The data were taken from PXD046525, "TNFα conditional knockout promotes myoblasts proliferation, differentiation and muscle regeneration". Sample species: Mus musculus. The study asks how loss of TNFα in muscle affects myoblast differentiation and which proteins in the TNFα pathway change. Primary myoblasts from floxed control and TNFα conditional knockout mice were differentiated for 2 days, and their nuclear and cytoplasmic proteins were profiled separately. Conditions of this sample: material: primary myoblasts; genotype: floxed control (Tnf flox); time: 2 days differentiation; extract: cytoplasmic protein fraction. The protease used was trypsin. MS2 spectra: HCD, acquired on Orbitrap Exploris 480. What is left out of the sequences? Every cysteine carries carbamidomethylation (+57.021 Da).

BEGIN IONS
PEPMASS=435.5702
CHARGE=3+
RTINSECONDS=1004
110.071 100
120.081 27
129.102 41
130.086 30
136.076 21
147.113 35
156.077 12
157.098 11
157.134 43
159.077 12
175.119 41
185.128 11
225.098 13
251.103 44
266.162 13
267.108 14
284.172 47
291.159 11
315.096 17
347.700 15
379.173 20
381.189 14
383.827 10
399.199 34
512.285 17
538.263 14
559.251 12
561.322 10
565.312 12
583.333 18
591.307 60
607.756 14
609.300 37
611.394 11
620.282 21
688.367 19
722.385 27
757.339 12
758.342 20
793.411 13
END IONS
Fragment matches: {"110.071": "imm(H)", "129.102": "y1-H2O", "130.086": "y1-NH3", "147.113": "y1", "157.134": "a2", "159.077": "internal SA", "185.128": "b2", "225.098": "internal HS", "266.162": "y2-H2O", "267.108": "internal EH", "284.172": "y2", "381.189": "y3-H2O", "399.199": "y3", "512.285": "y4", "538.263": "b5", "609.300": "b6", "722.385": "b7"}
Leading candidate: ALEHSALAIN(+0.98)HK
Confidence: 99%
Mods: deamidation on N10
Intensity explained: 53%
Cleavages seen: 8 of 11
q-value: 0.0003